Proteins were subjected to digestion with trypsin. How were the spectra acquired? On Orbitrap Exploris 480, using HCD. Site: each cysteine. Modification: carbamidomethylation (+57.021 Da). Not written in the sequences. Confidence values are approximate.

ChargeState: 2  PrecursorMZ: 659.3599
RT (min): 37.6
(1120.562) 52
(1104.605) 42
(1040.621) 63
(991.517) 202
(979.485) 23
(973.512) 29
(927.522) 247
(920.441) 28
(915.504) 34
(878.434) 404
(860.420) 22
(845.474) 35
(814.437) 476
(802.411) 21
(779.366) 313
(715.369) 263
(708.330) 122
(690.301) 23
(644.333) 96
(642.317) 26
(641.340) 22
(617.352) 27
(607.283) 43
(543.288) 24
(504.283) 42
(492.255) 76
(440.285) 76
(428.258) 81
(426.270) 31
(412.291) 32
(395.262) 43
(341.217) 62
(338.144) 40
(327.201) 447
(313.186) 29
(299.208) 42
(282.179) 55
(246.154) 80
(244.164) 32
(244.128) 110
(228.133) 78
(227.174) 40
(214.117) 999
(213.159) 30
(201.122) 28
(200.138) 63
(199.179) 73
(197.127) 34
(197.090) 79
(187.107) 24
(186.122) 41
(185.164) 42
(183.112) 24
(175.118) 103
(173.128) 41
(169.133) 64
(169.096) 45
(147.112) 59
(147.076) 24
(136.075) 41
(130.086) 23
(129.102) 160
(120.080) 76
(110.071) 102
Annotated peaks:
* 175.118 = y1
* 185.164 = int(IV-CO)
* 186.122 = a2
* 197.090 = b2-NH3
* 199.179 = int(II-CO)
* 200.138 = int(NI-CO)
* 213.159 = int(IV)
* 214.117 = b2
* 227.174 = int(II)
* 228.133 = int(NI)
* 246.154 = y2
* 299.208 = a3
* 327.201 = b3
* 341.217 = int(NII)
* 412.291 = a4
* 428.258 = y4-CH4SO
* 440.285 = b4
* 492.255 = y4
* 543.288 = y5-CH4SO
* 607.283 = y5
* 644.333 = y6-CH4SO
* 708.330 = y6
* 715.369 = y7-CH4SO
* 779.366 = y7
* 814.437 = y8-CH4SO
* 860.420 = y8-H2O
* 878.434 = y8
* 927.522 = y9-CH4SO
* 973.512 = y9-H2O
* 991.517 = y9
* 1104.605 = y10
Rank 1: VNIIVATDVM[Oxidation]AR - high
Mods: oxidation on M10 | Formula: C56H100N16O18S | Error: -5.3 ppm | Backbone bonds with an ion: 9 of 11 | Observed mass: 1316.705 Da